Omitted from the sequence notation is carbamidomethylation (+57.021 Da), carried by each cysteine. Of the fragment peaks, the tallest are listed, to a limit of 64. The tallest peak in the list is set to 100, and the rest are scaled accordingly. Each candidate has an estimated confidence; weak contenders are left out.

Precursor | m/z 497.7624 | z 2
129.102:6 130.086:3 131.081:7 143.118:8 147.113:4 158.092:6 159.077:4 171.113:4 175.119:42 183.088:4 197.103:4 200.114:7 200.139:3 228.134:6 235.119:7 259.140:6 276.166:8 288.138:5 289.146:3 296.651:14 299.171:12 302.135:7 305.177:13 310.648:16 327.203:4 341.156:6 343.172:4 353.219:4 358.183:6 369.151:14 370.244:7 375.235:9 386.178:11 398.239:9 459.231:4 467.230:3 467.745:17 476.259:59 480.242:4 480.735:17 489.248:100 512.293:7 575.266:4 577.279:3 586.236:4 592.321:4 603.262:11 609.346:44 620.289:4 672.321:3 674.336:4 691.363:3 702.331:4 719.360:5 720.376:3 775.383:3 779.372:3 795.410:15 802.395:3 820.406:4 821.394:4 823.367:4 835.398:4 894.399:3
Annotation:
ion	m/z
y1-NH3+	158.092
y1+	175.119
b1+	200.114
int PH	235.119
y2-NH3+	259.140
y2+	276.166
b5-NH3++	302.135
y5++	305.177
b5++	310.648
a3+	358.183
b3-NH3+	369.151
y3+	375.235
b3+	386.178
prec-NH3++	489.248
y4+	512.293
y5-NH3+	592.321
b5-NH3+	603.262
y5+	609.346
b5+	620.289
a6+	691.363
b6-NH3+	702.331
b6+	719.360
y6-H2O+	720.376
y7+	795.410
b7-H2O+	802.395
b7+	820.406
Peptide candidates:
- (carb)-RGEPHVTR | secure, 99%
PTMs: carbamylation on the N-terminus
Calculated mass: 993.5104 Da
Measured neutral mass: 993.510 Da

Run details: Source species: Homo sapiens. Recorded for this sample: clinical group: histologically normal; time: fetal; material: brain; extract: basic reversed-phase peptide fractionation; method: basic reversed-phase fractionation, LTQ Orbitrap Elite; fraction: 15. Enzyme used for proteolysis: trypsin. The technique used to fragment the peptides was HCD.